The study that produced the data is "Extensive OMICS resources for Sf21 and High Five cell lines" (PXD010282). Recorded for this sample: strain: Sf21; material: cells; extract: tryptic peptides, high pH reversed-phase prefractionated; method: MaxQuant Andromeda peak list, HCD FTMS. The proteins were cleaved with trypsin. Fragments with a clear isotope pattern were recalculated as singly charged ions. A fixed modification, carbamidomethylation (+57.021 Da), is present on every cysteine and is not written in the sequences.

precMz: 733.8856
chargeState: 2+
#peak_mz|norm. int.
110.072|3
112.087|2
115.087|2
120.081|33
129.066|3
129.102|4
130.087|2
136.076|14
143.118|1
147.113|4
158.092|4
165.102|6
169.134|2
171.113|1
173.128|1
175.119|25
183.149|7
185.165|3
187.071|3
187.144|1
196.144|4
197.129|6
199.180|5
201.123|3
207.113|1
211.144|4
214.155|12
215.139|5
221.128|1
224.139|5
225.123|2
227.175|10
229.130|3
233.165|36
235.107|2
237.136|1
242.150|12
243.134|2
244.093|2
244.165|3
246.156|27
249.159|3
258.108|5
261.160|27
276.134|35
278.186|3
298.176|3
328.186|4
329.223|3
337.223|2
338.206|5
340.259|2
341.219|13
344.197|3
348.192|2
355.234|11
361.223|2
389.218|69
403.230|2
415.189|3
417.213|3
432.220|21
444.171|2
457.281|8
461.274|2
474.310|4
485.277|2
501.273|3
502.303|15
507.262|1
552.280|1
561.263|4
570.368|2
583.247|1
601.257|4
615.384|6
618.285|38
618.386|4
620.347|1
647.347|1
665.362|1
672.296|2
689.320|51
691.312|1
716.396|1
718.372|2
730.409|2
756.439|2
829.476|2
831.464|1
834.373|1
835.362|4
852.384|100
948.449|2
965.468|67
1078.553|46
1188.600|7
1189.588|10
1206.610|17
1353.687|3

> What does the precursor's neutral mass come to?
Computed: 1465.757 Da. Method: (m/z − 1.00728) × 2.

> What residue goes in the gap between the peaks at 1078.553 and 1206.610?
The spacing of 128.057 matches glutamine (Q), whose residue mass is 128.059.

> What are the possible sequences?
IFQLLYAGEGEAR
ID confidence: 0.99

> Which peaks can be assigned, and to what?
| m/z | ion |
|---|---|
| 112.087 | Imm-R-17 |
| 120.081 | Imm-F |
| 129.066 | internal AG |
| 136.076 | Imm-Y |
| 158.092 | y1-17 |
| 175.119 | y1 |
| 187.071 | internal GE |
| 199.180 | internal LL-28 |
| 207.113 | internal YA-28 |
| 214.155 | internal QL-28 |
| 227.175 | internal LL |
| 229.130 | y2-17 |
| 233.165 | a2 |
| 235.107 | internal YA |
| 242.150 | internal QL |
| 244.093 | internal GEG |
| 246.156 | y2 |
| 258.108 | internal AGE |
| 261.160 | b2 |
| 276.134 | internal FQ |
| 348.192 | internal LYA |
| 355.234 | internal QLL |
| 361.223 | a3 |
| 389.218 | b3 |
| 415.189 | y4-17 |
| 432.220 | y4 |
| 461.274 | internal LLYA |
| 474.310 | a4 |
| 485.277 | b4-17 |
| 502.303 | b4 |
| 561.263 | y5 |
| 601.257 | y6-17 |
| 615.384 | b5 |
| 618.285 | y6 |
| 672.296 | y7-17 |
| 689.320 | y7 |
| 834.373 | y8-18 |
| 835.362 | y8-17 |
| 852.384 | y8 |
| 948.449 | y9-17 |
| 965.468 | y9 |
| 1078.553 | y10 |
| 1188.600 | y11-18 |
| 1189.588 | y11-17 |
| 1206.610 | y11 |
| 1353.687 | y12 |

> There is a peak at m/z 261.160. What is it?
The peak at m/z 261.160 comes from b2, that is, the first 2 residues (IF), charge 1+.

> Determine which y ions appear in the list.
y1, y2, y4, y5, y6, y7, y8, y9, y10, y11 and y12.